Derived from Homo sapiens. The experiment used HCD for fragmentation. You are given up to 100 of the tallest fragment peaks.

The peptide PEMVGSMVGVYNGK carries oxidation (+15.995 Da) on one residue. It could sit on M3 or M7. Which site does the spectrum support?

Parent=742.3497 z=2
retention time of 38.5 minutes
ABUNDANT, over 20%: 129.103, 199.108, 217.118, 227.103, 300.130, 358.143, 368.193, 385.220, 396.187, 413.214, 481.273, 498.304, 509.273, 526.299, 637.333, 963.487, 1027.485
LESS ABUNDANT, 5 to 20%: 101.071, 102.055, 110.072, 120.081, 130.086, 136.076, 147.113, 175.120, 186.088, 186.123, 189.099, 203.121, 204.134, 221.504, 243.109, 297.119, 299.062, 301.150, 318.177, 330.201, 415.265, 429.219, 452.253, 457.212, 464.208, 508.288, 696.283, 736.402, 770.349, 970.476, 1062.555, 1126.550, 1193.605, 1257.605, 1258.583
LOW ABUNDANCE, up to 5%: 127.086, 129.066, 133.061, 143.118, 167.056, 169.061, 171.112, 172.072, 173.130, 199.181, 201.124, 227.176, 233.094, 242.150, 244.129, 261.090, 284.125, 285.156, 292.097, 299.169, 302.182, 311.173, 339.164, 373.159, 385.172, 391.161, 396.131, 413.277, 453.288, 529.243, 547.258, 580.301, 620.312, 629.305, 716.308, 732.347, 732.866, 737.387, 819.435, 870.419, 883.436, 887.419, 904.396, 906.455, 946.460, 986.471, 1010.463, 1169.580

The signal assigned to b3 at 358.143, y10 at 1027.485 and y11 at 1126.550 is compatible with M7 and not with M3. The peptide is PEMVGSM(ox)VGVYNGK, with the modification on M7.

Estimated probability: 0.99
Annotated peaks:
imm(E) 102.055
y1-H2O 129.103
y1-NH3 130.086
imm(Y) 136.076
y1 147.113
y2-H2O 186.123
a2 199.108
y2 204.134
b2 227.103
internal-VGS 244.129
internal-GSM(ox) 292.097
y3-NH3 301.150
y3 318.177
b3 358.143
a4 429.219
b4 457.212
y4-NH3 464.208
y5 580.301
y6-NH3 620.312
y12 2+ 629.305
y6 637.333
y7 736.402
y8-CH4SO 819.435
y8 883.436
b9 904.396
y10-CH4SO 963.487
y9 970.476
y10-NH3 1010.463
y10 1027.485
y11-CH4SO 1062.555
y11 1126.550
y12-CH4SO 1193.605
y12 1257.605